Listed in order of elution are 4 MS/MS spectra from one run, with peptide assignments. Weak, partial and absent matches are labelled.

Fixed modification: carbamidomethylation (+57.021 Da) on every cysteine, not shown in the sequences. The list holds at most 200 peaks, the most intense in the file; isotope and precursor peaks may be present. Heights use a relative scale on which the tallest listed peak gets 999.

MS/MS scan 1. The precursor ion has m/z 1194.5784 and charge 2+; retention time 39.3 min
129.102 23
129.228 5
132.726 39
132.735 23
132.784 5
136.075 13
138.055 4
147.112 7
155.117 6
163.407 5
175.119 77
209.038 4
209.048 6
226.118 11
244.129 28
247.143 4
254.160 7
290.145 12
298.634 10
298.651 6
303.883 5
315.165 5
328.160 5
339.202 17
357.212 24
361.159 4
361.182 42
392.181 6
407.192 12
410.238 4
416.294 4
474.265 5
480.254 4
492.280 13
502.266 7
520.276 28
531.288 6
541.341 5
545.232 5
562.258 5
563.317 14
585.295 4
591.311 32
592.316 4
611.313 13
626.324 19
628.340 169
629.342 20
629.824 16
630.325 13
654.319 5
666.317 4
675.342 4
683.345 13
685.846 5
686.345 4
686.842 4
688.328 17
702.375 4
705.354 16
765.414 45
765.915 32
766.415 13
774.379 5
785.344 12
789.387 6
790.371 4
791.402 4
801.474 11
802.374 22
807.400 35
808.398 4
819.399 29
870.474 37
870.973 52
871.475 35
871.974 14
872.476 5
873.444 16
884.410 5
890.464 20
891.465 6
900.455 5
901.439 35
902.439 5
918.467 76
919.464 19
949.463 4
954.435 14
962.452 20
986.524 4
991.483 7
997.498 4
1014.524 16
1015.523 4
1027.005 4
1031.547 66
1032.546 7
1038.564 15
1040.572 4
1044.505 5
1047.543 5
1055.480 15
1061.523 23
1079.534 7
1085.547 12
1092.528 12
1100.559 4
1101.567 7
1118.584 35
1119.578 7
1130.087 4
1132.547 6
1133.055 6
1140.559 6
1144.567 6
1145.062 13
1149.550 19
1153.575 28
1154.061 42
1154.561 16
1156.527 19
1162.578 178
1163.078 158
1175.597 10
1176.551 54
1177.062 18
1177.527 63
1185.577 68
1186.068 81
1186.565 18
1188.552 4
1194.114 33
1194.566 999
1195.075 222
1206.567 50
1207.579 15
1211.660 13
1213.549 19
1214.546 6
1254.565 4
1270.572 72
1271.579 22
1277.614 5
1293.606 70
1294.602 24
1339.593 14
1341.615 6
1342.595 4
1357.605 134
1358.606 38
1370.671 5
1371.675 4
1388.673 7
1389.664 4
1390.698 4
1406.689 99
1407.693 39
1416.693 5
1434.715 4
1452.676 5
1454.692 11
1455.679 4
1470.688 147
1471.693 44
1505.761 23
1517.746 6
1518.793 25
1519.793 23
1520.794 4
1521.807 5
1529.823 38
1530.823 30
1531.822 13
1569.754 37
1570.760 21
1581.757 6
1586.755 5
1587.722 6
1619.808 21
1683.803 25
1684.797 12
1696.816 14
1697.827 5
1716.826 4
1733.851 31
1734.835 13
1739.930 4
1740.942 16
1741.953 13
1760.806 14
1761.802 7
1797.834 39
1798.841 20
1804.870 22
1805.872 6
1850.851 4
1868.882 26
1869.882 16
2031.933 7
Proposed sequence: KDLYANNVLSGGTTM(+31.99)YPGIADR
Probability correct: 90%
Mods: dioxidation on M15
Explained intensity: 34%
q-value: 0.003
Order not fixed by the main ion series: K1-D2
Peak labels: 175.119 = y1; 290.145 = y2; 361.182 = y3; 474.265 = y4; 531.288 = y5; 628.340 = y6; 791.402 = y7; 954.435 = y8; 1055.480 = y9; 1156.527 = y10; 1213.549 = y11; 1270.572 = y12; 1357.605 = y13; 1470.688 = y14; 1569.754 = y15; 1683.803 = y16; 1797.834 = y17; 1868.882 = y18; 2031.933 = y19; 244.129 = b2; 357.212 = b3; 520.276 = b4; 591.311 = b5; 705.354 = b6; 819.399 = b7; 918.467 = b8; 1031.547 = b9; 1118.584 = b10; 1175.597 = b11; 1434.715 = b14; 1760.806 = b16; 611.313 = y6-17; 774.379 = y7-17; 1339.593 = y13-18; 1452.676 = y14-18; 1850.851 = y18-18; 226.118 = b2-18; 339.202 = b3-18; 502.266 = b4-18; 688.328 = b6-17; 802.374 = b7-17; 900.455 = b8-18; 901.439 = b8-17; 1014.524 = b9-17; 1100.559 = b10-18; 1101.567 = b10-17; 1416.693 = b14-18; 790.371 = b15-18(2+); 492.280 = a4; 563.317 = a5; 1185.577 = precursor-18(2+); 315.165 = LSGG internal; 328.160 = NNV internal; 392.181 = DLY internal; 136.075 = immonium Y; 592.316 = b5 M+1; 629.342 = y6 M+1; 902.439 = b8-17 M+1; 919.464 = b8 M+1; 1015.523 = b9-17 M+1; 1032.546 = b9 M+1; 1119.578 = b10 M+1; 1214.546 = y11 M+1; 1271.579 = y12 M+1; 1358.606 = y13 M+1; 1471.693 = y14 M+1; 1570.760 = y15 M+1; 1684.797 = y16 M+1; 1761.802 = b16 M+1; 1798.841 = y17 M+1; 1869.882 = y18 M+1

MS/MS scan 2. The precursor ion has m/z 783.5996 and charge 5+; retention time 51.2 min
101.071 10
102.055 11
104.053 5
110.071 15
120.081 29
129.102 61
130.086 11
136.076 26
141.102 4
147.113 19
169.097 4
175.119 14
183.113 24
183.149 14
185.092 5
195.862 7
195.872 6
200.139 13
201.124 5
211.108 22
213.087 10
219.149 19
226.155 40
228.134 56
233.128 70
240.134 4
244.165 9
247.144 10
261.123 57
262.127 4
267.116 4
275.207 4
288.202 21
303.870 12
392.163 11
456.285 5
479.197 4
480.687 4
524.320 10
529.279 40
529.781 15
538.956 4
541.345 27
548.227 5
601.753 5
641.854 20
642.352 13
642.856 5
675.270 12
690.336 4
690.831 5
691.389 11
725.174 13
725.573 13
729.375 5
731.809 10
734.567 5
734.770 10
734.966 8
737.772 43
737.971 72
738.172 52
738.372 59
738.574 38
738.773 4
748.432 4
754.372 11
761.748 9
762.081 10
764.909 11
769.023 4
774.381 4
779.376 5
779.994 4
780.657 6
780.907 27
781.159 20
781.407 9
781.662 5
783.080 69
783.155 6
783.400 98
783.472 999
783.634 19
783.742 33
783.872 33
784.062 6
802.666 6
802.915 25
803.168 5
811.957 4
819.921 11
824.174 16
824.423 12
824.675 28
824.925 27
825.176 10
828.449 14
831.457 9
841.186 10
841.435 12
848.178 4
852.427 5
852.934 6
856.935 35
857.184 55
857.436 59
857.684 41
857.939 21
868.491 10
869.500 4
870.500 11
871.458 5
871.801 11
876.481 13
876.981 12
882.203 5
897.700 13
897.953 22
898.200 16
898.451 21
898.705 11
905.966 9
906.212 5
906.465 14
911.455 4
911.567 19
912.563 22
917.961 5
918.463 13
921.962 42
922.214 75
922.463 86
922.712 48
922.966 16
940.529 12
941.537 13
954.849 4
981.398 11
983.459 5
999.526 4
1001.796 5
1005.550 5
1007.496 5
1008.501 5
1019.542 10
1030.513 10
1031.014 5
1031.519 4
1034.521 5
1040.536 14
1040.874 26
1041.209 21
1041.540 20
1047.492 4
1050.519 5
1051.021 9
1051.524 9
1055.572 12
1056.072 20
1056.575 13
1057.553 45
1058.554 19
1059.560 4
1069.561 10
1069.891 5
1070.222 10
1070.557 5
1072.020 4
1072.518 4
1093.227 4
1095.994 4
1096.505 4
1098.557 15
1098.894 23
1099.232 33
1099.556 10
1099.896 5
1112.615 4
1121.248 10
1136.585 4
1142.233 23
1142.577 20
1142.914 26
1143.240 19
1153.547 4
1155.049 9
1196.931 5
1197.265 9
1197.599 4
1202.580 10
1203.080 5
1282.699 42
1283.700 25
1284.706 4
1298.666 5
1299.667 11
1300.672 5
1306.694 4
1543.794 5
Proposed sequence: INPYMSSPCHIEM(+15.99)ILTEKEQIVPKPEEEVAQKK picked at isotope +2
Probability correct: 45%
Competing matches: INPYM(+15.99)SSPCHIEMILTEKEQIVPKPEEEVAQKK picked at isotope +2, 40%
Too few site-determining ions to place the modification firmly.
Protein: Large ribosomal subunit protein uL22 (RPL17, P18621)
Peak labels (first sequence): 147.113 = y1; 275.207 = y2; 831.457 = y7; 1057.553 = y9; 529.279 = y9(2+); 1282.699 = y11; 641.854 = y11(2+); 691.389 = y12(2+); 811.957 = y14(2+); 876.481 = y15(2+); 940.529 = y16(2+); 1055.572 = y18(2+); 828.449 = y21(3+); 1306.694 = y22(2+); 871.458 = y22(3+); 954.849 = y24(3+); 1040.536 = y26(3+); 1069.561 = y27(3+); 1098.557 = y28(3+); 1142.233 = y29(3+); 737.772 = y31(5+); 228.134 = b2; 129.102 = y1-18; 130.086 = y1-17; 211.108 = b2-17; 200.139 = a2; 392.163 = PYM internal; 479.197 = PYMS internal; 101.071 = immonium Q; 102.055 = immonium E; 104.053 = immonium M; 110.071 = immonium H; 136.076 = immonium Y; 529.781 = y9(2+) M+1; 642.352 = y11(2+) M+1; 642.856 = y11(2+) M+2; 737.971 = y31(5+) M+1; 738.172 = y31(5+) M+2; 738.372 = y31(5+) M+3; 876.981 = y15(2+) M+1; 1040.874 = y26(3+) M+1; 1041.209 = y26(3+) M+2; 1041.540 = y26(3+) M+3; 1056.072 = y18(2+) M+1; 1056.575 = y18(2+) M+2; 1058.554 = y9 M+1; 1059.560 = y9 M+2; 1069.891 = y27(3+) M+1; 1070.222 = y27(3+) M+2; 1070.557 = y27(3+) M+3; 1098.894 = y28(3+) M+1; 1099.232 = y28(3+) M+2; 1142.577 = y29(3+) M+1; 1142.914 = y29(3+) M+2; 1143.240 = y29(3+) M+3; 1283.700 = y11 M+1; 1284.706 = y11 M+2

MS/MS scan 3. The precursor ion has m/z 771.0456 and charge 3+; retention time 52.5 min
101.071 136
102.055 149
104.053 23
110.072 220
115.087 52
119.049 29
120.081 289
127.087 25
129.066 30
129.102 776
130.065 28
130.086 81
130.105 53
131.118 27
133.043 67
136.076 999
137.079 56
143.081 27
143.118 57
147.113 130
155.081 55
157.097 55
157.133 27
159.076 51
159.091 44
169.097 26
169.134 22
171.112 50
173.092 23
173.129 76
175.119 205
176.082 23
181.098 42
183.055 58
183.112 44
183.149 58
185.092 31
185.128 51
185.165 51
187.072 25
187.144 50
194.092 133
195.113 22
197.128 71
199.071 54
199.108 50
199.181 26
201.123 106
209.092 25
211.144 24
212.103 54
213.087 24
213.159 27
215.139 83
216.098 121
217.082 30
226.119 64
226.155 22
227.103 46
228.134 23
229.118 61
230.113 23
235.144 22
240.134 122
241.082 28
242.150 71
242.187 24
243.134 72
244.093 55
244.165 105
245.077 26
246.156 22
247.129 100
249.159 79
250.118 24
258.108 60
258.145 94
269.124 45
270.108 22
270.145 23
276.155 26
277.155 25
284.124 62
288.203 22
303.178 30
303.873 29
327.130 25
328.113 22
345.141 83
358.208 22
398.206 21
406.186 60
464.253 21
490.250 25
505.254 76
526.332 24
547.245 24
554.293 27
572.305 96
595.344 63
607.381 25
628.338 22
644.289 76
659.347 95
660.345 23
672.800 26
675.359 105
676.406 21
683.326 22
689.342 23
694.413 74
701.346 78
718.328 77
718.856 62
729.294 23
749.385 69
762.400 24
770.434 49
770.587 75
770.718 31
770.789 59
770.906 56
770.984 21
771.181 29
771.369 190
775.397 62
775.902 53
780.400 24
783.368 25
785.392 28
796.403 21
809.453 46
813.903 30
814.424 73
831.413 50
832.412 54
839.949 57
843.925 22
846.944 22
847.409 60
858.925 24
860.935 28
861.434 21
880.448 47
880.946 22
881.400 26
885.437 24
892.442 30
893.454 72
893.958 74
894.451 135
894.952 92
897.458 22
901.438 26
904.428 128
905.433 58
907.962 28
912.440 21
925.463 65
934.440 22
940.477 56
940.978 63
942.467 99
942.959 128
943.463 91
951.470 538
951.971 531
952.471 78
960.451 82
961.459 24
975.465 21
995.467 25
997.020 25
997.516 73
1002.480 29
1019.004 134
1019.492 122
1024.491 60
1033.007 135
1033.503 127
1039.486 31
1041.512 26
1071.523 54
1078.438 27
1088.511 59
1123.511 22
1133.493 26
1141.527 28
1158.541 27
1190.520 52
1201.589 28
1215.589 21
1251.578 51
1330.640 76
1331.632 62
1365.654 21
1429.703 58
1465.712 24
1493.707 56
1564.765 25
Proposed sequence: SPPTVLVICGPGNN(+0.98)GGDGLVCAR
Probability correct: 75%
Competing matches: SPPTVLVICGPGN(+0.98)NGGDGLVCAR, 15%
Too few site-determining ions to place the modification firmly.
Protein: NAD(P)H-hydrate epimerase (NAXE, Q8NCW5)
Peak labels (first sequence): 175.119 = y1; 246.156 = y2; 406.186 = y3; 505.254 = y4; 675.359 = y6; 847.409 = y8; 904.428 = y9; 1133.493 = y11; 1190.520 = y12; 644.289 = y13(2+); 672.800 = y14(2+); 185.092 = b2; 595.344 = b6; 694.413 = b7; 464.253 = b5-18; 676.406 = b7-18; 157.097 = a2; 133.043 = immonium C(cam); 905.433 = y9 M+1

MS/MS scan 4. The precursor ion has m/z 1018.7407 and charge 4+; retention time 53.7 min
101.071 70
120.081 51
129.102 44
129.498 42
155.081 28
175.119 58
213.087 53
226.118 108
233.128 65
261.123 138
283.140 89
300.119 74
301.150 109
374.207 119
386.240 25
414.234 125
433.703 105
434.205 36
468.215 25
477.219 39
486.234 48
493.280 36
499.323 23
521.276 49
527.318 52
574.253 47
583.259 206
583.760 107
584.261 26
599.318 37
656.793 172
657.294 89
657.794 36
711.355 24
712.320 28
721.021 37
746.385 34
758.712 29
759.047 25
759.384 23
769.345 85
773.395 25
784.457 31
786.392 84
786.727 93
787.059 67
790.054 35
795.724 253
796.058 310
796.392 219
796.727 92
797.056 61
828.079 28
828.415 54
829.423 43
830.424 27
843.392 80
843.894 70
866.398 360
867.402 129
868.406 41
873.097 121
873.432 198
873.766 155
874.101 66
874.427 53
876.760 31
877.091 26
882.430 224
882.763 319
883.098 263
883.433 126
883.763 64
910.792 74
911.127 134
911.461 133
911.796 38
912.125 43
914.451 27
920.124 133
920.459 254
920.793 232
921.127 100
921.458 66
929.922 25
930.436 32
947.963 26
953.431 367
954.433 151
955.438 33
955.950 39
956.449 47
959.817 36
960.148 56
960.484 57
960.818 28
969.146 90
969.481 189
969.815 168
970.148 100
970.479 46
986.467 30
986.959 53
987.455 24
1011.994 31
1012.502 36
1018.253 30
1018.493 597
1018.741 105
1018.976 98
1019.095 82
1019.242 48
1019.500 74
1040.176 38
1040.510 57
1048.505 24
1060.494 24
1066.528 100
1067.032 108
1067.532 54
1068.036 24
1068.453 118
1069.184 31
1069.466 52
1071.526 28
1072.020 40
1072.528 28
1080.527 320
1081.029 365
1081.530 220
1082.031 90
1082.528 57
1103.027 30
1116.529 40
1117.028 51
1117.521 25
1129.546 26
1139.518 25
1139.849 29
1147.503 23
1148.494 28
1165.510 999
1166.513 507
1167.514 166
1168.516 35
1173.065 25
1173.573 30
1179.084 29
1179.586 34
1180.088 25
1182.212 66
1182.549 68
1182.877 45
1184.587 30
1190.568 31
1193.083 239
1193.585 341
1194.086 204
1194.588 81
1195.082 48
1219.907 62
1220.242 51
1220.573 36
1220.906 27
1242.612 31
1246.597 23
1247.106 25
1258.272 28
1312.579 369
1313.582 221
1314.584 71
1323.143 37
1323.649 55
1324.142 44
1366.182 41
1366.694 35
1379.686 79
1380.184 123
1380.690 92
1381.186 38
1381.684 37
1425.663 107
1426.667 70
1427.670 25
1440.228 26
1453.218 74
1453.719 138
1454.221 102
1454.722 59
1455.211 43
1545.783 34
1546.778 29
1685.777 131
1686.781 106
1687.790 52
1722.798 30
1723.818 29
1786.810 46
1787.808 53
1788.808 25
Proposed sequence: ATQLLKEAEEEFWYRQHPQPYIFPDSPGGTSYER picked at isotope +2
Probability correct: 99%
Mods: none
Explained intensity: 71%
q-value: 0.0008
Protein: NADH dehydrogenase [ubiquinone] 1 beta subcomplex subunit 9 (NDUFB9, Q9Y6M9)
Order not fixed by the main ion series: A1-Q3, K6-E7, A8-E10, F12-R15, P18-Q19, G29-E33
Peak labels: 175.119 = y1; 712.320 = y6; 769.345 = y7; 866.398 = y8; 433.703 = y8(2+); 953.431 = y9; 477.219 = y9(2+); 1068.453 = y10; 1165.510 = y11; 583.259 = y11(2+); 1312.579 = y12; 656.793 = y12(2+); 1425.663 = y13; 1685.777 = y15; 843.392 = y15(2+); 986.467 = y24(3+); 301.150 = b3; 414.234 = b4; 527.318 = b5; 784.457 = b7; 1242.612 = b11; 947.963 = b15(2+); 1011.994 = b16(2+); 1080.527 = b17(2+); 1193.083 = b19(2+); 795.724 = b19(3+); 828.079 = b20(3+); 1323.143 = b21(2+); 882.430 = b21(3+); 1379.686 = b22(2+); 920.124 = b22(3+); 1453.218 = b23(2+); 969.146 = b23(3+); 468.215 = y9-18(2+); 1147.503 = y11-18; 1148.494 = y11-17; 574.253 = y11-18(2+); 155.081 = b2-18; 283.140 = b3-18; 1071.526 = b17-18(2+); 386.240 = a4; 499.323 = a5; 213.087 = PD internal; 226.118 = PQ internal; 233.128 = PY-28 internal; 261.123 = PY internal; 300.119 = PDS internal; 374.207 = PYI internal; 486.234 = PQPY internal; 521.276 = PYIF internal; 599.318 = PQPYI internal; 746.385 = PQPYIF internal; 101.071 = immonium Q; 120.081 = immonium F; 434.205 = y8(2+) M+1; 583.760 = y11(2+) M+1; 584.261 = y11(2+) M+2; 657.294 = y12(2+) M+1; 657.794 = y12(2+) M+2; 796.058 = b19(3+) M+1; 796.392 = b19(3+) M+2; 796.727 = b19(3+) M+3; 828.415 = b20(3+) M+1; 843.894 = y15(2+) M+1; 867.402 = y8 M+1; 868.406 = y8 M+2; 882.763 = b21(3+) M+1; 883.098 = b21(3+) M+2; 883.433 = b21(3+) M+3; 920.459 = b22(3+) M+1; 920.793 = b22(3+) M+2; 921.127 = b22(3+) M+3; 954.433 = y9 M+1; 955.438 = y9 M+2; 969.481 = b23(3+) M+1; 969.815 = b23(3+) M+2; 970.148 = b23(3+) M+3; 1012.502 = b16(2+) M+1; 1072.020 = b17-18(2+) M+1; 1072.528 = b17-18(2+) M+2; 1081.029 = b17(2+) M+1; 1081.530 = b17(2+) M+2; 1082.031 = b17(2+) M+3; 1166.513 = y11 M+1; 1167.514 = y11 M+2; 1168.516 = y11 M+3; 1193.585 = b19(2+) M+1; 1194.086 = b19(2+) M+2; 1194.588 = b19(2+) M+3; 1313.582 = y12 M+1; 1314.584 = y12 M+2; 1323.649 = b21(2+) M+1; 1324.142 = b21(2+) M+2; 1380.184 = b22(2+) M+1; 1380.690 = b22(2+) M+2; 1381.186 = b22(2+) M+3; 1426.667 = y13 M+1; 1427.670 = y13 M+2; 1453.719 = b23(2+) M+1; 1454.221 = b23(2+) M+2; 1454.722 = b23(2+) M+3; 1686.781 = y15 M+1; 1687.790 = y15 M+2

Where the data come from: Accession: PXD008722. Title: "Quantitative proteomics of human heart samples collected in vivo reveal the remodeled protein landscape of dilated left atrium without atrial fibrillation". Organism: Homo sapiens. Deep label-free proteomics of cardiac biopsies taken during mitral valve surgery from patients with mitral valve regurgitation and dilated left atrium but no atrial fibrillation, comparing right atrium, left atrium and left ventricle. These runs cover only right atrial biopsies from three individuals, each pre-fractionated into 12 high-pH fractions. The sample: material: right atrium biopsy; clinical group: mitral valve regurgitation; fraction: 1. Peptides were produced with trypsin as the protease. Fragmentation: HCD; instrument: Q Exactive.